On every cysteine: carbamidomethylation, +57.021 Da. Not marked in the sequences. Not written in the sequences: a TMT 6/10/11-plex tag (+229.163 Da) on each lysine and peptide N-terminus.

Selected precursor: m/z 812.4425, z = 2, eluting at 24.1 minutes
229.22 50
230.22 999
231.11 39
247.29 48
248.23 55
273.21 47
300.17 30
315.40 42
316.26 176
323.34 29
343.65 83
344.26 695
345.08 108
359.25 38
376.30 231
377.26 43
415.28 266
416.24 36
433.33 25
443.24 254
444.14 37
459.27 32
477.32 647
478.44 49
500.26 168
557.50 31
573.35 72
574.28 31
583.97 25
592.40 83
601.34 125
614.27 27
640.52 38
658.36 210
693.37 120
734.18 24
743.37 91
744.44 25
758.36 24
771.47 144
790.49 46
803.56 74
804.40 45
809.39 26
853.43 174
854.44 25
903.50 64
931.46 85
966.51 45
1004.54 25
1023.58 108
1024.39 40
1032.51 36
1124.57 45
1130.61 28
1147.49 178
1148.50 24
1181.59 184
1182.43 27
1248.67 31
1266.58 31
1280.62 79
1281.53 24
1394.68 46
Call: NVGTGLCTDTK (very strong, 99%)
Mods: only the fixed ones
Theoretical neutral mass: 1622.8704 Da
Error: +0.1 ppm
Share of listed intensity explained: 70%
Taxon: Mus musculus
Precursor neutral mass: 1622.870 Da
Residues the ladder does not order: none
Ion assignments:
229.22 50 ?
230.22 999 ?
231.11 39 ?
247.29 48 ?
248.23 55 ?
273.21 47 ?
300.17 30 ?
315.40 42 ?
316.26 176 a(1)
323.34 29 ?
343.65 83 ?
344.26 695 b(1)
345.08 108 ?
359.25 38 y(1)-NH3
376.30 231 y(1)
377.26 43 y(1) M+1
415.28 266 a(2)
416.24 36 ?
433.33 25 ?
443.24 254 b(2)
444.14 37 b(2) M+1
459.27 32 y(2)-H2O
477.32 647 y(2)
478.44 49 y(2) M+1
500.26 168 b(3)
557.50 31 ?
573.35 72 a(4)
574.28 31 ?
583.97 25 ?
592.40 83 y(3)
601.34 125 b(4)
614.27 27 ?
640.52 38 ?
658.36 210 b(5)
693.37 120 y(4)
734.18 24 ?
743.37 91 a(6)
744.44 25 ?
758.36 24 ?
771.47 144 b(6)
790.49 46 ?
803.56 74 p-H2O^2+
804.40 45 ?
809.39 26 ?
853.43 174 y(5)
854.44 25 y(5) M+1
903.50 64 a(7)
931.46 85 b(7)
966.51 45 y(6)
1004.54 25 a(8)
1023.58 108 y(7)
1024.39 40 y(7) M+1
1032.51 36 b(8)
1124.57 45 y(8)
1130.61 28 b(9)-NH3
1147.49 178 b(9)
1148.50 24 b(9) M+1
1181.59 184 y(9)
1182.43 27 y(9) M+1
1248.67 31 b(10)
1266.58 31 ?
1280.62 79 y(10)
1281.53 24 y(10) M+1
1394.68 46 ?

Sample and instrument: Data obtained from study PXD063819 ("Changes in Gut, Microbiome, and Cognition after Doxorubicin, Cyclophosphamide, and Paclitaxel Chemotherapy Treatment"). Sample origin: Mus musculus. The digesting enzyme was trypsin. Tandem mass spectra were obtained on Orbitrap Eclipse. Fragment masses are of low resolution, good to about 0.5 m/z.